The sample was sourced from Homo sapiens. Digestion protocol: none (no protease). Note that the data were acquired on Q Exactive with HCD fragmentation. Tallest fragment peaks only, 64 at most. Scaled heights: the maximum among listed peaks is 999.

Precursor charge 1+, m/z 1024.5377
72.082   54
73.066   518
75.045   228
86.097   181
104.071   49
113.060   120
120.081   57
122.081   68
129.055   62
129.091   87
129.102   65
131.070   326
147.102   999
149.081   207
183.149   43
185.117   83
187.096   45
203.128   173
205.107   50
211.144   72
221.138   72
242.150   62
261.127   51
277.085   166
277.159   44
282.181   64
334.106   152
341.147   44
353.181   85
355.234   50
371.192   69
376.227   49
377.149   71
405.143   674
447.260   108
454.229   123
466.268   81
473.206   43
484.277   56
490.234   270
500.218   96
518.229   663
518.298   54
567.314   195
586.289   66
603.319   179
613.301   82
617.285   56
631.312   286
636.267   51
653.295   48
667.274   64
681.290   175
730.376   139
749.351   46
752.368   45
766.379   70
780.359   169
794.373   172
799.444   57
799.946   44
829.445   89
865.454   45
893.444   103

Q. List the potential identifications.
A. M[+15.9949]EGAIIYVI
Match probability: 0.99
Close rivals: none found

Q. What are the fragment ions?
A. 405.143: b4; 518.229: b5; 631.312: b6; 490.234: a5; 567.314: b6-CH4SO; 86.097: immonium L/I; 603.319: a6; 794.373: b7; 277.085: b2; 334.106: b3; 730.376: b7-CH4SO; 454.229: b5-CH4SO; 893.444: b8; 500.218: b5-H2O; 829.445: b8-CH4SO; 613.301: b6-H2O; 377.149: a4; 766.379: a7; 371.192: internal EGAI; 242.150: internal GAI; 72.082: immonium V; 355.234: internal GAII; 865.454: a8; 341.147: b4-CH4SO

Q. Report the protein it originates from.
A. Abl interactor 1 (ABI1, Q8IZP0), residues 468 to 476.

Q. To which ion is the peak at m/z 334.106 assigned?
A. The signal at m/z 334.106 corresponds to b3, namely the first 3 residues (MEG), charge 1+.

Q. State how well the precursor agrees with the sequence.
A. The deviation from the calculated m/z of 1024.5383 is -0.6 ppm.